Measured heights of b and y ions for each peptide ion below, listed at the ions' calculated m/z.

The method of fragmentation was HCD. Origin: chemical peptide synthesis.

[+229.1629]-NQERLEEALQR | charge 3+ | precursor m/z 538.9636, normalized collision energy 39
BEGIN PEAKS
175.1190:999 (y(1));
600.3145:928 (b(8) 2+);
564.7960:785 (b(7) 2+);
487.2987:428 (y(4));
656.8566:428 (b(9) 2+);
379.2113:357 (b(4) 2+);
616.3413:357 (y(5));
472.2717:285 (b(2));
500.2747:285 (b(6) 2+);
507.7882:285 (y(8) 2+);
601.3143:285 (b(3));
720.8859:285 (b(10) 2+);
745.3839:285 (y(6));
344.2131:214 (b(1));
858.4680:214 (y(7));
303.1775:143 (y(2));
416.2616:143 (y(3));
636.3387:71 (y(10) 2+)
END PEAKS

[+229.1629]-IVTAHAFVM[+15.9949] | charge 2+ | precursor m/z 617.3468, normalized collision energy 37
BEGIN PEAKS
376.2368:999 (b(5) 2+);
614.4075:789 (b(4));
411.7554:549 (b(6) 2+);
166.0532:150 (y(1));
543.3704:150 (b(3));
751.4664:100 (b(5));
265.1216:90 (y(2));
485.2896:90 (b(7) 2+);
343.2543:60 (b(1));
442.3227:60 (b(2));
822.5035:50 (b(6));
412.1901:20 (y(3));
969.5719:10 (b(7))
END PEAKS

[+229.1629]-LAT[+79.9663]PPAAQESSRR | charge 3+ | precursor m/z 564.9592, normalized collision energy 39
BEGIN PEAKS
549.7861:999 (y(10) 2+);
175.1190:450 (y(1));
343.2543:220 (b(1));
501.2598:220 (y(9) 2+);
414.2914:170 (b(2));
253.1457:100 (y(4) 2+);
1001.5123:60 (y(9));
417.2148:50 (y(7) 2+);
505.2841:50 (y(4));
692.3582:50 (b(4));
331.2201:30 (y(2));
381.6963:30 (y(6) 2+);
452.7334:30 (y(8) 2+);
595.3054:30 (b(3));
634.3267:30 (y(5));
904.4595:30 (y(8));
317.6670:20 (y(5) 2+)
END PEAKS

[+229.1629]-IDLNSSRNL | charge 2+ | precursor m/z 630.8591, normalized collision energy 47
BEGIN PEAKS
458.2812:999 (b(2));
571.3653:300 (b(3));
685.4082:270 (b(4));
803.4370:270 (y(7));
690.3529:250 (y(6));
343.2543:210 (b(1));
576.3100:120 (y(5));
772.4402:110 (b(5));
508.2903:80 (b(7) 2+);
918.4639:80 (y(8));
859.4723:60 (b(6));
132.1019:50 (y(1));
489.2780:50 (y(4));
246.1448:40 (y(2));
402.2459:40 (y(3))
END PEAKS

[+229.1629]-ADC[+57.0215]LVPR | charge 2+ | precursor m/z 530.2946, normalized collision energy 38
BEGIN PEAKS
689.3490:999 (b(4));
644.3549:861 (y(5));
416.2343:850 (b(2));
576.2649:804 (b(3));
788.4174:678 (b(5));
272.1717:643 (y(2));
175.1190:436 (y(1));
301.2073:172 (b(1));
759.3818:138 (y(6));
371.2401:103 (y(3));
484.3242:80 (y(4))
END PEAKS

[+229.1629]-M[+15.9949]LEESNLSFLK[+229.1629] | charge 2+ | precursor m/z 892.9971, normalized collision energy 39
BEGIN PEAKS
376.2757:999 (y(1));
489.3598:490 (y(2));
723.4603:430 (y(4));
636.4282:330 (y(3));
377.2056:210 (b(1));
1037.6193:210 (y(7));
836.5443:160 (y(5));
950.5872:160 (y(6));
1166.6619:150 (y(8));
1295.7045:140 (y(9));
1408.7885:130 (y(10));
619.3323:70 (b(3));
748.3749:70 (b(4));
949.4498:70 (b(6));
490.2897:60 (b(2))
END PEAKS

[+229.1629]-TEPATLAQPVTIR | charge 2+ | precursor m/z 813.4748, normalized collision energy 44
BEGIN PEAKS
460.2605:999 (b(2));
331.2179:859 (b(1));
175.1190:809 (y(1));
1166.6892:779 (y(11));
729.3980:619 (b(5));
585.3719:430 (y(5));
842.4821:360 (b(6));
913.5192:350 (b(7));
628.3503:260 (b(4));
1041.5778:260 (b(8));
288.2030:190 (y(2));
784.4676:170 (y(7));
389.2507:140 (y(3));
897.5516:120 (y(8));
1295.7318:120 (y(12));
557.3132:110 (b(3));
713.4304:100 (y(6));
998.5993:100 (y(9));
1069.6365:60 (y(10));
357.2189:40 (y(6) 2+)
END PEAKS

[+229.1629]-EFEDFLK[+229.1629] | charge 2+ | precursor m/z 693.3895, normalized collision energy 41
BEGIN PEAKS
750.3508:999 (b(4));
376.2757:819 (y(1));
636.4282:599 (y(3));
359.2128:470 (b(1));
897.4192:300 (b(5));
489.3598:240 (y(2));
635.3238:220 (b(3));
751.4551:200 (y(4));
1027.5662:200 (y(6));
506.2812:190 (b(2));
1010.5032:160 (b(6));
880.4977:140 (y(5))
END PEAKS

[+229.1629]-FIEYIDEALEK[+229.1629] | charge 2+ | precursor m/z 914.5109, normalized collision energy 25
BEGIN PEAKS
1010.5396:999 (b(6));
818.4821:839 (y(5));
376.2757:739 (y(1));
933.5090:629 (y(6));
1210.6193:579 (b(8));
782.4286:539 (b(4));
895.5127:500 (b(5));
1452.7460:500 (b(10));
377.2386:470 (b(1));
490.3227:460 (b(2));
1338.6990:450 (y(9));
619.3653:440 (b(3));
1139.5822:440 (b(7));
1209.6565:410 (y(8));
689.4395:390 (y(4));
505.3183:330 (y(2));
1046.5931:320 (y(7));
1451.7831:260 (y(10));
618.4024:240 (y(3))
END PEAKS

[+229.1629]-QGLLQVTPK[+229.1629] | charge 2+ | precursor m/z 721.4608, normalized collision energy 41
BEGIN PEAKS
473.3285:999 (y(2));
528.3343:619 (b(3));
769.4769:559 (b(5));
415.2502:490 (b(2));
641.4184:380 (b(4));
358.2288:340 (b(1));
376.2757:270 (y(1));
574.3762:210 (y(3));
868.5453:160 (b(6));
673.4446:80 (y(4));
969.5930:80 (b(7));
801.5032:50 (y(5));
914.5872:40 (y(6));
1084.6927:20 (y(8))
END PEAKS